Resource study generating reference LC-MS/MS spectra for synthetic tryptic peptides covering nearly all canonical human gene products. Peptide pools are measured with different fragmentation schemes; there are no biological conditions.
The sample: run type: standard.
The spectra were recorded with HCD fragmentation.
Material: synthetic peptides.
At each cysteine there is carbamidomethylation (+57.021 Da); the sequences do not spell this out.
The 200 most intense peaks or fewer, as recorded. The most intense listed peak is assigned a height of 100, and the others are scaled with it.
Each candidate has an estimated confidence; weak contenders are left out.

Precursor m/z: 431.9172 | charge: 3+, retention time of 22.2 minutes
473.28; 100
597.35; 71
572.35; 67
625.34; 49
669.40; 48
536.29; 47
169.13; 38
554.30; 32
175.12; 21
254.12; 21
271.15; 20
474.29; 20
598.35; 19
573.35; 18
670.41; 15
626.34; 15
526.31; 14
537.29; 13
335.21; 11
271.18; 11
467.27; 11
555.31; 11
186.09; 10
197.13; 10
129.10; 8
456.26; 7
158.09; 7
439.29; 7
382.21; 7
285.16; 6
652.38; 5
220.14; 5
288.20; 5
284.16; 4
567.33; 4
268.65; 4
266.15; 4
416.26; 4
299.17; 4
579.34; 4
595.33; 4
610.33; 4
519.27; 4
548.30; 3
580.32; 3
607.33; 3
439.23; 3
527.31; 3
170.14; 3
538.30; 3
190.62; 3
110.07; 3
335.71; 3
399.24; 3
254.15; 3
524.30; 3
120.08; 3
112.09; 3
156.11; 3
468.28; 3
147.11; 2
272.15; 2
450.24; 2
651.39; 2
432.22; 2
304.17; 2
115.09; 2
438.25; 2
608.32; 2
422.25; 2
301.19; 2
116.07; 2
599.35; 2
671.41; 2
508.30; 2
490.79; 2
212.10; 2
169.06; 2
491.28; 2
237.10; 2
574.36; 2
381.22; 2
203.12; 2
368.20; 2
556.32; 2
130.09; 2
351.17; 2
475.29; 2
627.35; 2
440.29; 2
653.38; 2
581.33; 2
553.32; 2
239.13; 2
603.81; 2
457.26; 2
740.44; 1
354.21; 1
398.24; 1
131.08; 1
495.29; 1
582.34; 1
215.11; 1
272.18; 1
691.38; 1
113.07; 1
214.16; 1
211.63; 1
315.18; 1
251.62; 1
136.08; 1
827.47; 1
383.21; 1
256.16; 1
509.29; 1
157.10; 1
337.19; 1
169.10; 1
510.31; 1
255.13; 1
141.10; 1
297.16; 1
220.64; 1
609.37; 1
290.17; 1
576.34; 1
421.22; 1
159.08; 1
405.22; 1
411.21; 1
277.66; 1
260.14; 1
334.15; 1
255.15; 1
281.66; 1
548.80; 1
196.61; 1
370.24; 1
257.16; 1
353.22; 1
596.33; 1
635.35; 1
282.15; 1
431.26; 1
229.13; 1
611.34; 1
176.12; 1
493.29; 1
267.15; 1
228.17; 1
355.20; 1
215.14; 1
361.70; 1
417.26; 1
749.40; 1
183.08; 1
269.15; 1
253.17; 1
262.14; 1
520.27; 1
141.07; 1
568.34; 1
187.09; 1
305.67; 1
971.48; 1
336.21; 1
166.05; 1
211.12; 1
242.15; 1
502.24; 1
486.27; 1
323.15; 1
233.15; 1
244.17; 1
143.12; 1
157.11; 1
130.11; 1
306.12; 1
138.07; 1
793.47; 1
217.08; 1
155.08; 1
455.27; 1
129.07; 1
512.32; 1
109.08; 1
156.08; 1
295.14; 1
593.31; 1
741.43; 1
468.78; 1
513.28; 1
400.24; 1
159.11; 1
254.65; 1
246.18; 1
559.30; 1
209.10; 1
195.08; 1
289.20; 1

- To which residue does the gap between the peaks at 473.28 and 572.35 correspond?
  gap=99.07; residue=valine (V); residue mass=99.07

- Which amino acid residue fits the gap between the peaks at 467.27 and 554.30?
  A gap of 87.03 fits serine (S), residue mass 87.03.

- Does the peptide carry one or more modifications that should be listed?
  The answer is no.

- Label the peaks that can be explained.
  175.12 = y1 +R, 288.20 = y2 +L, 416.26 = y3 +Q, 473.28 = y4 +G, 572.35 = y5 +V, 669.40 = y6 +P, 335.21 = y6 2+, 740.44 = y7 +A, 827.47 = y8 +S, 271.15 = b2 +NR, 368.20 = b3 +P, 467.27 = b4 +V, 554.30 = b5 +S, 277.66 = b5 2+, 625.34 = b6 +A, 361.70 = b7 2+ +P, 157.11 = y1-H2O, 158.09 = y1-NH3, 271.18 = y2-NH3, 399.24 = y3-NH3, 455.27 = y4-H2O, 456.26 = y4-NH3, 652.38 = y6-NH3, 254.12 = b2-NH3, 351.17 = b3-NH3, 450.24 = b4-NH3, 536.29 = b5-H2O, 268.65 = b5-H2O 2+, 607.33 = b6-H2O, 608.32 = b6-NH3, 304.17 = b6-H2O 2+, 526.31 = a5, 597.35 = a6, 129.10 = VG-CO internal, 131.08 = SA-CO internal, 141.07 = SA-H2O internal, 141.10 = AP-CO internal, 157.10 = VG internal, 159.08 = SA internal, 169.10 = AP internal, 169.13 = PV-CO internal, 186.09 = GQ internal, 197.13 = PV internal, 214.16 = QL-CO internal, 242.15 = QL internal, 254.15 = PVG internal, 266.15 = PVS-H2O internal, 284.16 = PVS internal, 285.16 = VGQ internal, 299.17 = GQL internal, 382.21 = PVGQ internal, 495.29 = PVGQL internal, 112.09 = imm(R-NH3), 130.11 = VG-CO internal isotope, 170.14 = PV-CO internal isotope, 176.12 = y1 isotope, 187.09 = GQ internal isotope, 255.13 = b2-NH3 isotope, 267.15 = PVS-H2O internal isotope, 269.15 = b5-H2O 2+ isotope, 272.18 = y2-NH3 isotope, 289.20 = y2 isotope, 335.71 = y6 2+ isotope, 336.21 = y6 2+ 2nd isotope, 383.21 = PVGQ internal isotope, 400.24 = y3-NH3 isotope, 457.26 = y4-NH3 isotope, 468.28 = b4 isotope, 474.29 = y4 isotope, 475.29 = y4 2nd isotope, 527.31 = a5 isotope, 537.29 = b5-H2O isotope, 538.30 = b5-H2O 2nd isotope, 555.31 = b5 isotope, 573.35 = y5 isotope, 574.36 = y5 2nd isotope, 598.35 = a6 isotope, 599.35 = a6 2nd isotope, 626.34 = b6 isotope, 627.35 = b6 2nd isotope, 653.38 = y6-NH3 isotope, 670.41 = y6 isotope, 671.41 = y6 2nd isotope

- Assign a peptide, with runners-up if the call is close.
  NRPVSAPVGQLR (0.99)

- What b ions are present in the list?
  b2, b3, b4, b5, b6 and b7.

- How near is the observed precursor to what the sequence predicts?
  Theory gives m/z 431.9177; the error is then -1.2 ppm.